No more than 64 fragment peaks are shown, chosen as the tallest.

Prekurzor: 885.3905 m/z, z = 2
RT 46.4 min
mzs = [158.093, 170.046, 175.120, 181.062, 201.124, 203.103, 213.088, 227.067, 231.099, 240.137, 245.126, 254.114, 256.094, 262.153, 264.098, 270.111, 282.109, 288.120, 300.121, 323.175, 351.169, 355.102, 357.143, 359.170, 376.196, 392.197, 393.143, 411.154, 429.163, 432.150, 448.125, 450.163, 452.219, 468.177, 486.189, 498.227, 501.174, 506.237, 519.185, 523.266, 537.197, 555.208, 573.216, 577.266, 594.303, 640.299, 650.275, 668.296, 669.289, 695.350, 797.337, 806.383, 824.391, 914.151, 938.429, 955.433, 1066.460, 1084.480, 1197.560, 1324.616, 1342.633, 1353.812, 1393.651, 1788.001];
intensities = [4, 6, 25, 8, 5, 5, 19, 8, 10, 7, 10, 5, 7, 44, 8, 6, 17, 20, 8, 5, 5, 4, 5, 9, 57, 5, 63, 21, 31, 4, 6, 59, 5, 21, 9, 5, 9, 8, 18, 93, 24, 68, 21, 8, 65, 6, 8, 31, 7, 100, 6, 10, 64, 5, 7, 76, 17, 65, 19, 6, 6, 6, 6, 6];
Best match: (-17.03)-QSTEGSLEMETAFNSR (99%)
Theoretical neutral mass: 1768.7574 Da | Precursor error: +5.1 ppm | Explained intensity: 75% | Bonds covered: 13 of 15 | Source protein: Synaptotagmin-16 (SYT16, Q17RD7) | Location: 299-314 | Stretches of unproven order: Q1-T3
Explained peaks: 158.093: y1-NH3; 175.120: y1; 181.062: b2-H2O; 201.124: int SL; 203.103: int TE-CO; 213.088: int TE-H2O; 231.099: int TE; 245.126: y2-NH3; 262.153: y2; 270.111: int TEG-H2O; 282.109: b3-H2O; 288.120: int TEG; 300.121: b3; 359.170: y3-NH3; 376.196: y3; 411.154: b4-H2O; 429.163: b4; 468.177: b5-H2O; 486.189: b5; 506.237: y4-NH3; 523.266: y4; 555.208: b6-H2O; 573.216: b6; 594.303: y5; 668.296: b7-H2O; 695.350: y6; 797.337: b8-H2O; 806.383: y7-H2O; 824.391: y7; 955.433: y8; 1066.460: y9-H2O; 1084.480: y9; 1197.560: y10

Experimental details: Sample from Homo sapiens. Digestion of the proteins employed trypsin. Fragmented using HCD.